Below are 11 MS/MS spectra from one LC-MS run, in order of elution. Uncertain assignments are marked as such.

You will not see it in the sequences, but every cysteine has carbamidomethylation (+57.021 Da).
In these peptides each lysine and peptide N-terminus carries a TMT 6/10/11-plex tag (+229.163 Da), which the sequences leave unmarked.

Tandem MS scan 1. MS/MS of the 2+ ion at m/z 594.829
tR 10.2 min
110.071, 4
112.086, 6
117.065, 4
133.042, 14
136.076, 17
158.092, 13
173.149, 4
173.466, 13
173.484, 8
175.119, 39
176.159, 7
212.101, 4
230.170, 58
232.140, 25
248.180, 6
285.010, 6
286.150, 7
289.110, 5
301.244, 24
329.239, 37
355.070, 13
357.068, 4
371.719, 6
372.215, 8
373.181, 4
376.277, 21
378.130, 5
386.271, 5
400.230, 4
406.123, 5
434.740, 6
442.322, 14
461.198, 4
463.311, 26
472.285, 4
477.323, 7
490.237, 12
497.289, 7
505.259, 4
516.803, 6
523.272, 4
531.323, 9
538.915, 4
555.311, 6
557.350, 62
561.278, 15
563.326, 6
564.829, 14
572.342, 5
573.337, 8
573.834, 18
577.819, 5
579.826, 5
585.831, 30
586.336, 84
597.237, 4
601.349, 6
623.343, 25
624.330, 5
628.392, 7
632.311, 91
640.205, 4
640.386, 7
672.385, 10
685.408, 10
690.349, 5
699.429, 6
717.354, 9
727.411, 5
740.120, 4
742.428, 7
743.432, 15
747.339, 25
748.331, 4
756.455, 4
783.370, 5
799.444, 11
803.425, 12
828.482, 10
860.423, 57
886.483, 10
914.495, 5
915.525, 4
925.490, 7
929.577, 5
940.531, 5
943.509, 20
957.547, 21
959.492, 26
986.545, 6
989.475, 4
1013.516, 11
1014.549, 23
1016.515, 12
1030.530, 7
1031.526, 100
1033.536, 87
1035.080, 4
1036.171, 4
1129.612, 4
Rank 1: VLDAGGGSGAR
Reliability: 99%
Alternative assignments: n/a
Labelled peaks: 112.086 [R-NH3 immonium], 158.092 [y1-NH3], 175.119 [y1], 230.170 [cleaved tag], 286.150 [y3-NH3], 301.244 [a1], 329.239 [b1], 373.181 [y4-NH3], 442.322 [b2], 557.350 [b3], 561.278 [y7], 585.831 [precursor-H2O²⁺], 628.392 [b4], 632.311 [y8], 685.408 [b5], 742.428 [b6], 747.339 [y9], 860.423 [y10], 886.483 [b8], 925.490 [b9-H2O], 943.509 [b9], 986.545 [a10], 1014.549 [b10]

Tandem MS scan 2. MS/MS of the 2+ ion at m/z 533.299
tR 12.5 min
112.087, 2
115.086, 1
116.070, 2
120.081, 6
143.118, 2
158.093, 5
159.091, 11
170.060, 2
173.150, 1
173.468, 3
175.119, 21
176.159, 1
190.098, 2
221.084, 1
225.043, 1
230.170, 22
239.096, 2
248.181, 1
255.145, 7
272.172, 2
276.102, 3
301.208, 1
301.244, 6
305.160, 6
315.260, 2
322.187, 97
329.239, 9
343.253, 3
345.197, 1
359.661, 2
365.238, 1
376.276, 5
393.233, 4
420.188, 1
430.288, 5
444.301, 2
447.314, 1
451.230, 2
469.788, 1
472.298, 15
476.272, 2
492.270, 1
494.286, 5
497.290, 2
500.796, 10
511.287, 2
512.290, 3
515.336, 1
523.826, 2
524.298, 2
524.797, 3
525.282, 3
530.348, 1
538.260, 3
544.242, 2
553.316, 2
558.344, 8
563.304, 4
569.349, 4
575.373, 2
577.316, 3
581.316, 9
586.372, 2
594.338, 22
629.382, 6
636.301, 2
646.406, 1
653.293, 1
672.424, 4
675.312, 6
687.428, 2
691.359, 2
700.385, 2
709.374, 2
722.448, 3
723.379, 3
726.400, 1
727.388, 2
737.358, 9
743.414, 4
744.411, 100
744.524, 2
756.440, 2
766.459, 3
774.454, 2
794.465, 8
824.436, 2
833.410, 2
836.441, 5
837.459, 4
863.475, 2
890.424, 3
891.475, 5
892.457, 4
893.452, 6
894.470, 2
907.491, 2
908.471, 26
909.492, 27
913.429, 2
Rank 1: VTQADFR
Reliability: 75%
Alternative assignments: n/a
Labelled peaks: 112.087 [R-NH3 immonium], 120.081 [F immonium], 158.093 [y1-NH3], 175.119 [y1], 230.170 [cleaved tag], 301.244 [a1], 305.160 [y2-NH3], 322.187 [y2], 329.239 [b1], 420.188 [y3-NH3], 430.288 [b2], 524.298 [precursor-H2O²⁺], 530.348 [a3], 558.344 [b3], 629.382 [b4], 726.400 [b5-H2O], 727.388 [b5-NH3], 737.358 [y6], 744.411 [b5], 891.475 [b6]

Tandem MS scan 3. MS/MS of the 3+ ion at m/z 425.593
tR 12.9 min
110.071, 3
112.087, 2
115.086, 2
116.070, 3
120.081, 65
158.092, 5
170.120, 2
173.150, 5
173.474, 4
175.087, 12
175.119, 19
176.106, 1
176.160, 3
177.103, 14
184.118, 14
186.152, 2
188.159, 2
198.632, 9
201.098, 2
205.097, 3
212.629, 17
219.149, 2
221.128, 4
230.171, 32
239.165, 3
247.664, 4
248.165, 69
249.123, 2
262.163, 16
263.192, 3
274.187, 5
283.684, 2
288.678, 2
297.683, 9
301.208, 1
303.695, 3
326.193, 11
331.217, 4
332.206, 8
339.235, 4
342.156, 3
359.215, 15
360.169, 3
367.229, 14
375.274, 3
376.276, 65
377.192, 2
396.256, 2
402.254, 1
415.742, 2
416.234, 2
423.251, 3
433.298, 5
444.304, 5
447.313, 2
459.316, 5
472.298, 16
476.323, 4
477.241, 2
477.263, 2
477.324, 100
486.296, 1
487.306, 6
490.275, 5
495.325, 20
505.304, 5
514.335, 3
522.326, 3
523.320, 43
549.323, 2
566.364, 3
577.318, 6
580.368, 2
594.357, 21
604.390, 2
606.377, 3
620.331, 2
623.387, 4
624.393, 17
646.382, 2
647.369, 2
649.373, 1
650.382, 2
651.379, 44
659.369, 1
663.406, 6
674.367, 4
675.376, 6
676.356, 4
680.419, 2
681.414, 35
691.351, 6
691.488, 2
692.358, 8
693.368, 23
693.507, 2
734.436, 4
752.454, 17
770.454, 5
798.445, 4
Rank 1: HGVAGFTK
Reliability: 95%
Alternative assignments: n/a
Labelled peaks: 110.071 [H immonium], 120.081 [F immonium], 177.103 [internal GF-CO], 184.118 [b1²⁺], 205.097 [internal GF], 212.629 [b2²⁺], 221.128 [internal FT-CO], 230.171 [cleaved tag], 239.165 [y2²⁺], 249.123 [internal FT], 262.163 [b3²⁺], 288.678 [b4-H2O²⁺], 297.683 [b4²⁺], 303.695 [y3-H2O²⁺], 326.193 [b5²⁺], 332.206 [y4-H2O²⁺], 339.235 [a1], 367.229 [b1], 376.276 [y1], 396.256 [a2], 459.316 [y2-H2O], 477.324 [y2], 495.325 [a3], 505.304 [b3-H2O], 523.320 [b3], 566.364 [a4], 594.357 [b4], 606.377 [y3-H2O], 623.387 [a5], 624.393 [y3], 651.379 [b5], 663.406 [y4-H2O], 681.414 [y4], 734.436 [y5-H2O], 752.454 [y5], 770.454 [a6], 798.445 [b6]

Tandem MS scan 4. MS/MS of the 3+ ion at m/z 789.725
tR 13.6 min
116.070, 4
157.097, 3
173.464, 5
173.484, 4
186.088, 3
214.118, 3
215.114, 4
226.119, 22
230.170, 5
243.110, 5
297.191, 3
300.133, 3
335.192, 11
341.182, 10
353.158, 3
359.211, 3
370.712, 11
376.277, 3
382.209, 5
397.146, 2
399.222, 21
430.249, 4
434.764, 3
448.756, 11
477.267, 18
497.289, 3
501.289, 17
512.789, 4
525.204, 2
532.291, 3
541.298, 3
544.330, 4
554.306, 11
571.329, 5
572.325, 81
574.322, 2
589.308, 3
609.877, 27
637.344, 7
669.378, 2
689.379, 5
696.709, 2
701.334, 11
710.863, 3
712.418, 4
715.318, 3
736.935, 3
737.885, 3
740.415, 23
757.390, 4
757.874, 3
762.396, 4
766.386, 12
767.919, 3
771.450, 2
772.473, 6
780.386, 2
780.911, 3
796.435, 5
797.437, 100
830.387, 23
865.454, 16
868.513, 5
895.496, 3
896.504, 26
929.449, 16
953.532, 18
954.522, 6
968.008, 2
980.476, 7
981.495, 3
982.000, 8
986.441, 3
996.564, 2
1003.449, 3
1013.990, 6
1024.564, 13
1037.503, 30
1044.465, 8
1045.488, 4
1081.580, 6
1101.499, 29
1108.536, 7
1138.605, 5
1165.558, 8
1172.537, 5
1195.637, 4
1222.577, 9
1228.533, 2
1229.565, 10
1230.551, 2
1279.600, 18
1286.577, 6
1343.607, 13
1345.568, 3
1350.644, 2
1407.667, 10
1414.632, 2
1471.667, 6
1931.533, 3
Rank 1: EAAAPAGVGAGGGAGDVEM[+15.9949]GRPQP
Reliability: 99%
Alternative assignments: n/a
Labelled peaks: 116.070 [y1], 157.097 [internal GV], 186.088 [internal GAG], 214.118 [internal AAA], 226.119 [y2-H2O], 230.170 [cleaved tag], 243.110 [internal GAGG], 341.182 [y3], 359.211 [b1], 382.209 [internal PAGVG], 430.249 [b2], 497.289 [y4], 501.289 [b3], 544.330 [a4], 554.306 [y5], 572.325 [b4], 637.344 [y6-CH4SO], 669.378 [b5], 701.334 [y6], 712.418 [a6], 740.415 [b6], 766.386 [y7-CH4SO], 797.437 [b7], 830.387 [y7], 865.454 [y8-CH4SO], 868.513 [a8], 896.504 [b8], 929.449 [y8], 953.532 [b9], 980.476 [y9-CH4SO], 996.564 [a10], 1013.990 [b21²⁺], 1024.564 [b10], 1037.503 [y10-CH4SO], 1044.465 [y9], 1081.580 [b11], 1101.499 [y10], 1108.536 [y11-CH4SO], 1138.605 [b12], 1165.558 [y12-CH4SO], 1172.537 [y11], 1195.637 [b13], 1222.577 [y13-CH4SO], 1229.565 [y12], 1279.600 [y14-CH4SO], 1286.577 [y13], 1343.607 [y14], 1350.644 [y15-CH4SO], 1407.667 [y16-CH4SO], 1414.632 [y15], 1471.667 [y16]

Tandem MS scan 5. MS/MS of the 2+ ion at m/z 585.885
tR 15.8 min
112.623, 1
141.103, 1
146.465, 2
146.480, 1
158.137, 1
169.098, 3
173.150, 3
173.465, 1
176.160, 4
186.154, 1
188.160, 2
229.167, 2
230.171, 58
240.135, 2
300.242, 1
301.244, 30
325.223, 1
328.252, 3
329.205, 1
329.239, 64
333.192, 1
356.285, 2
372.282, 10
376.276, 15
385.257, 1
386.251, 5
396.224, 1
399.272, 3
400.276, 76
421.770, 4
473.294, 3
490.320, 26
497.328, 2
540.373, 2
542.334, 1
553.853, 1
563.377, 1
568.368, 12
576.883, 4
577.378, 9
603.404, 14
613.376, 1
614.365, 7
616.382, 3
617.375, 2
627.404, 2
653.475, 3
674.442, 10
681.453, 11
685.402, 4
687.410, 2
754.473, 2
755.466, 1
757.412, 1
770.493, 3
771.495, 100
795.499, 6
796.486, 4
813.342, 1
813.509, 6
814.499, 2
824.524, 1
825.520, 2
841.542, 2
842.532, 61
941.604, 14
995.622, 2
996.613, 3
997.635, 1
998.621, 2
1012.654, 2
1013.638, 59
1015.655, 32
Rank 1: VAPAINK
Reliability: 90%
Alternative assignments: n/a
Labelled peaks: 141.103 [internal AP-CO], 169.098 [internal AP], 230.171 [cleaved tag], 240.135 [internal APA], 301.244 [a1], 329.239 [b1], 372.282 [a2], 376.276 [y1], 386.251 [y5²⁺], 396.224 [internal PAIN], 400.276 [b2], 421.770 [y6²⁺], 473.294 [y2-NH3], 490.320 [y2], 497.328 [b3], 540.373 [a4], 568.368 [b4], 576.883 [precursor-H2O²⁺], 577.378 [precursor-NH3²⁺], 603.404 [y3], 674.442 [y4], 681.453 [b5], 754.473 [y5-NH3], 771.495 [y5], 795.499 [b6], 842.532 [y6]

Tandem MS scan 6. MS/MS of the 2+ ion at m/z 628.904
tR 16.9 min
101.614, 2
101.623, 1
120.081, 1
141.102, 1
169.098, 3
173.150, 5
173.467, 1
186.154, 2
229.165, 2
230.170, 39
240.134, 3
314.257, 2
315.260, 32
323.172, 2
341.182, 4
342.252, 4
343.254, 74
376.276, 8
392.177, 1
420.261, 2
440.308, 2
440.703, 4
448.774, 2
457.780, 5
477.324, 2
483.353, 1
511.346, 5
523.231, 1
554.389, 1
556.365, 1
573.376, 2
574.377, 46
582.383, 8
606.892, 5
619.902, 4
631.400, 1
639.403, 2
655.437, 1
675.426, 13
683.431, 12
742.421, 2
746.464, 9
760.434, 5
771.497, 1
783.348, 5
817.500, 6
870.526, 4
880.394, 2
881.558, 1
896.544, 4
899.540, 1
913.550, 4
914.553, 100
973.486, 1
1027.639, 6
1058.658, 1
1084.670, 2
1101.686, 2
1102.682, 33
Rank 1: LPAATPTK
Reliability: 98%
Alternative assignments: n/a
Labelled peaks: 141.102 [internal PA-CO], 169.098 [internal PA], 230.170 [cleaved tag], 240.134 [internal PAA], 315.260 [a1], 341.182 [internal PAAT], 343.254 [b1], 376.276 [y1], 440.308 [b2], 448.774 [y7-H2O²⁺], 457.780 [y7²⁺], 477.324 [y2], 483.353 [a3], 511.346 [b3], 554.389 [a4], 556.365 [y3-H2O], 574.377 [y3], 582.383 [b4], 619.902 [precursor-H2O²⁺], 655.437 [a5], 675.426 [y4], 683.431 [b5], 746.464 [y5], 817.500 [y6], 896.544 [y7-H2O], 914.553 [y7]

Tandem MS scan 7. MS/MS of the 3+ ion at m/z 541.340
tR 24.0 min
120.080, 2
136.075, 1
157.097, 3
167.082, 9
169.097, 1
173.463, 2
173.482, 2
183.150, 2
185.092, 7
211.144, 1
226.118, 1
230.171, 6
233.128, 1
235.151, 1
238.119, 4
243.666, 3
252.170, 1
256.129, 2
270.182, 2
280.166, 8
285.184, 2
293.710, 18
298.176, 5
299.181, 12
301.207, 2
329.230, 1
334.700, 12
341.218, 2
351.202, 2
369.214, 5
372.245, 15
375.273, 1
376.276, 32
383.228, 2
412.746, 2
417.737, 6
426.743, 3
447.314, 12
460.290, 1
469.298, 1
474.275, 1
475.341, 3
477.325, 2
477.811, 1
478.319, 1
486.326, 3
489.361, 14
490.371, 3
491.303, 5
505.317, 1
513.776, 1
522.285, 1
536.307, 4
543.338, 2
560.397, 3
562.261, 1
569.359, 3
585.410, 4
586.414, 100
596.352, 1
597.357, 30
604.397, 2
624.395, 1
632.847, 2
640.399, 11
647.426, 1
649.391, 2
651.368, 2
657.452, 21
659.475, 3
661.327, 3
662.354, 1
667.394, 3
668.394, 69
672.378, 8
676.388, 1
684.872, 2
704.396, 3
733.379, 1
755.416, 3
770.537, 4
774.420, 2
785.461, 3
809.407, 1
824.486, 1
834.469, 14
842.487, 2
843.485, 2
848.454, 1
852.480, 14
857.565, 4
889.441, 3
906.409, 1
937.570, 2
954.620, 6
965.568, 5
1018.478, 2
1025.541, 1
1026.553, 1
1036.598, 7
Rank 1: AAPQAPSLAPLK
Reliability: 99%
Alternative assignments: n/a
Labelled peaks: 157.097 [internal PS-CO], 167.082 [internal PS-H2O], 169.097 [internal AP], 183.150 [internal PL-CO], 185.092 [internal PS], 211.144 [internal PL], 226.118 [internal PQ], 230.171 [cleaved tag], 238.119 [internal APS-H2O], 256.129 [internal APS], 280.166 [internal PSL-H2O], 293.710 [y3²⁺], 298.176 [internal PSL], 301.207 [b1], 329.230 [y4²⁺], 369.214 [internal APSL], 372.245 [b2], 376.276 [y1], 469.298 [b3], 477.811 [y7²⁺], 489.361 [y2], 569.359 [a4], 586.414 [y3], 597.357 [b4], 640.399 [a5], 651.368 [b5-NH3], 657.452 [y4], 668.394 [b5], 770.537 [y5], 824.486 [a7], 834.469 [b7-H2O], 852.480 [b7], 857.565 [y6], 937.570 [a8], 954.620 [y7], 965.568 [b8], 1036.598 [b9]

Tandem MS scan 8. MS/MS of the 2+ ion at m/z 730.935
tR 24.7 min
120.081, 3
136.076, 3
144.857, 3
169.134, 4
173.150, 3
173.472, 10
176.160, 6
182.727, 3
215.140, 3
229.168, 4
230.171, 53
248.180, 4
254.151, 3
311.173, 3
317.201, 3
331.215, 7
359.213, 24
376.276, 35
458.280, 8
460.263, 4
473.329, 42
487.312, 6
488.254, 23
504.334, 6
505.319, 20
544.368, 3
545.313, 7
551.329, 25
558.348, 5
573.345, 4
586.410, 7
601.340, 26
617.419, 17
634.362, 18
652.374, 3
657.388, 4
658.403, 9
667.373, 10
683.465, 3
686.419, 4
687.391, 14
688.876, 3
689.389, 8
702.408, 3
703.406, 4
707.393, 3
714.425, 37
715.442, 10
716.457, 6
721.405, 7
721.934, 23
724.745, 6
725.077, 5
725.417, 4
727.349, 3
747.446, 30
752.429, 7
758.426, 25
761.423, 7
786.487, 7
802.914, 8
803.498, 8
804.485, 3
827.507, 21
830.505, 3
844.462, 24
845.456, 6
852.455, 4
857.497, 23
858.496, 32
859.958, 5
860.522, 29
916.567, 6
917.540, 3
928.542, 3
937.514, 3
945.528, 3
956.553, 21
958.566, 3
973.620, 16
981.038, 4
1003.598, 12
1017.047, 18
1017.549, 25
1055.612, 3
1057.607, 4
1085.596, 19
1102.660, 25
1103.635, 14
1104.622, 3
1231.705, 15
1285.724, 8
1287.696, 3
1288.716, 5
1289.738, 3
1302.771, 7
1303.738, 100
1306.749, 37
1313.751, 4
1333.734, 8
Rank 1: EELLLEEK
Reliability: 95%
Alternative assignments: n/a
Labelled peaks: 230.171 [cleaved tag], 331.215 [a1], 359.213 [b1], 376.276 [y1], 460.263 [a2], 487.312 [y6²⁺], 488.254 [b2], 505.319 [y2], 573.345 [a3], 601.340 [b3], 634.362 [y3], 714.425 [b4], 721.934 [precursor-H2O²⁺], 747.446 [y4], 827.507 [b5], 860.522 [y5], 956.553 [b6], 973.620 [y6], 1085.596 [b7], 1102.660 [y7]

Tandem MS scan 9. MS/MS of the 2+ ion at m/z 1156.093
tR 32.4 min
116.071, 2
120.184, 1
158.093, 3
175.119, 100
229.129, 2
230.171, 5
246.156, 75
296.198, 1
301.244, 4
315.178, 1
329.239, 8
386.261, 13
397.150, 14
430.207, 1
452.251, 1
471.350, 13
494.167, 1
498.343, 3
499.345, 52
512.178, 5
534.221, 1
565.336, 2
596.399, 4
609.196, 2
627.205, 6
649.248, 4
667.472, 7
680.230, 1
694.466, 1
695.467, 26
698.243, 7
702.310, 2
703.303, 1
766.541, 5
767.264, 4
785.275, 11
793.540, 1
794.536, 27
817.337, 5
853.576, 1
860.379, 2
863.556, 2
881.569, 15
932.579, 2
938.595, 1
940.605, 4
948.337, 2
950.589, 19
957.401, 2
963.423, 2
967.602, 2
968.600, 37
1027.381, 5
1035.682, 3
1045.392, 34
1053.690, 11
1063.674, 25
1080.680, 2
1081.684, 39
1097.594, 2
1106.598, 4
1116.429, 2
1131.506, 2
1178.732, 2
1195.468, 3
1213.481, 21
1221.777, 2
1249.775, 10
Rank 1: no confident match

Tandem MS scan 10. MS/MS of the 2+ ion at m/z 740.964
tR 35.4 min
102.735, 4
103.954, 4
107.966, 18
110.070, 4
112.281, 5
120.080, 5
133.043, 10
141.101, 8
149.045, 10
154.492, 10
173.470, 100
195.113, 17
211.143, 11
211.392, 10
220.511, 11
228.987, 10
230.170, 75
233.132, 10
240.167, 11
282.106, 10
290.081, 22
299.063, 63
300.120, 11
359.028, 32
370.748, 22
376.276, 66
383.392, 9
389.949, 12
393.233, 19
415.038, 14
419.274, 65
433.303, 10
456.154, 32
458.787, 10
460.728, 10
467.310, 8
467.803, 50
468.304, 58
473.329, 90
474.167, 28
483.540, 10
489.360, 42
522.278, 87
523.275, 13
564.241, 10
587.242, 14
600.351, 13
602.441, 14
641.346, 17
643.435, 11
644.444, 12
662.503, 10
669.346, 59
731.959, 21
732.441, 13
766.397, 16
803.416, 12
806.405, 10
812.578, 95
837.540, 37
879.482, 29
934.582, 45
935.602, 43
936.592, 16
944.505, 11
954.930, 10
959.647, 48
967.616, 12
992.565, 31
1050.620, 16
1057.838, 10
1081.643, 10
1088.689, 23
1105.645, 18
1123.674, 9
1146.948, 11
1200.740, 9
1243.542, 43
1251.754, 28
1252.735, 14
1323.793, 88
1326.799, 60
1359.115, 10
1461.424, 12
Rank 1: YEFPLLLK
Reliability: 95%
Alternative assignments: n/a
Labelled peaks: 120.080 [F immonium], 230.170 [cleaved tag], 376.276 [y1], 393.233 [b1], 489.360 [y2], 522.278 [b2], 602.441 [y3], 641.346 [a3], 669.346 [b3], 731.959 [precursor-H2O²⁺], 732.441 [precursor-NH3²⁺], 766.397 [b4], 812.578 [y5], 879.482 [b5], 959.647 [y6], 992.565 [b6], 1088.689 [y7], 1105.645 [b7]

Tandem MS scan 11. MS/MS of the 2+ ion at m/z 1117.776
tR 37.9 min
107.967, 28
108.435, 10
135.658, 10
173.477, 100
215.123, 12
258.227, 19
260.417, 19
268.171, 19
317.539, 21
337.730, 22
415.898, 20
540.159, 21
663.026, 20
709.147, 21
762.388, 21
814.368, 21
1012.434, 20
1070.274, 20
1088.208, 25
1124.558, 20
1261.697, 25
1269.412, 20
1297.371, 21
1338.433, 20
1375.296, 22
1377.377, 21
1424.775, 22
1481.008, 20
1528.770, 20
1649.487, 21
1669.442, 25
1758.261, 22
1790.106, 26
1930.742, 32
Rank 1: no confident match

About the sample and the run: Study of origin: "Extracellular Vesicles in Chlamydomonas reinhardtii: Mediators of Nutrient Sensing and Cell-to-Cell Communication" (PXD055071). Origin (species): Chlamydomonas reinhardtii. Sample conditions: material: extracellular vesicles from culture medium. Digestion was done with trypsin. Fragmentation by HCD; spectra measured on Orbitrap Fusion.